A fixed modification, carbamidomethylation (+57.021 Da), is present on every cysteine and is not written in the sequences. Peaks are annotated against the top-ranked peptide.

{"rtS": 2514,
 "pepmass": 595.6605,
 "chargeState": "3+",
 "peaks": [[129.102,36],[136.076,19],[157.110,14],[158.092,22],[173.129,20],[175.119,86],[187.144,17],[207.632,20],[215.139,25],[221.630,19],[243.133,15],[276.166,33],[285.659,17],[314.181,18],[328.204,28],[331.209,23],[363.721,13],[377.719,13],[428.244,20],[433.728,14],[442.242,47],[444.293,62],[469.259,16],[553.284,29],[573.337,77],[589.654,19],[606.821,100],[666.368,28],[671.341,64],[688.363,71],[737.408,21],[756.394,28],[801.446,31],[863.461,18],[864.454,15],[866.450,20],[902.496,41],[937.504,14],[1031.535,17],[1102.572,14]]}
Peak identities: 175.119 [y1], 331.209 [y3], 444.293 [y4], 573.337 [y5], 688.363 [y6], 801.446 [y7], 902.496 [y8], 1031.535 [y9], 1102.572 [y10], 157.110 [b2++], 221.630 [b3++], 285.659 [b4++], 377.719 [b6++], 442.242 [b7++], 606.821 [b10++], 671.341 [b11++], 756.394 [b13++], 158.092 [y1-NH3], 314.181 [y3-NH3], 553.284 [b4-NH3], 666.368 [b5-NH3], 737.408 [b6-NH3], 866.450 [b7-NH3], 433.728 [b7-NH3++], 589.654 [precursor-H2O+++], 187.144 [int TL-CO], 215.139 [int TL], 243.133 [int EI]
Shortlist:
- RREQLAETLDEIGVR (0.99)
Molecular formula: C74H129N25O26; Calculated mass: 1783.9541 Da; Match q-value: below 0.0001; Order not shown by the fragments: none

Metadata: The analysed material came from Streptomyces peucetius subsp. caesius. Enzyme: trypsin. For these measurements the instrument was Q Exactive HF and fragmentation was done by HCD.